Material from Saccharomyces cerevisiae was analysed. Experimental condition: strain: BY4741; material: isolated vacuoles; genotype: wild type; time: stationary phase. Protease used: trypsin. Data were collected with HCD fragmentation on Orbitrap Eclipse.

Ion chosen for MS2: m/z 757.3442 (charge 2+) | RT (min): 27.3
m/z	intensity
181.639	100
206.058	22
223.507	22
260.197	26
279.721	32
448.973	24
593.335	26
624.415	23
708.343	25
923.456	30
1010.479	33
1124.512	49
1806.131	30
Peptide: LEM[Oxidation]NSTNDDFAIK
Reliability: high, 99%
Runners-up: none found
Mods: oxidation on M3
Chemical formula: C63H100N16O25S
Theoretical neutral mass: 1512.6766 Da
Mass error: -1.8 ppm
Matched intensity: 43%
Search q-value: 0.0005
Taxon: Saccharomyces cerevisiae
Observed mass: 1512.674 Da
Stretches of unproven order: L1-M3, T6-N7, D9-A11, I12-K13
Fragment assignments:
m/z 260.197: y2
m/z 593.335: y5
m/z 708.343: y6
m/z 923.456: y8
m/z 1010.479: y9
m/z 1124.512: y10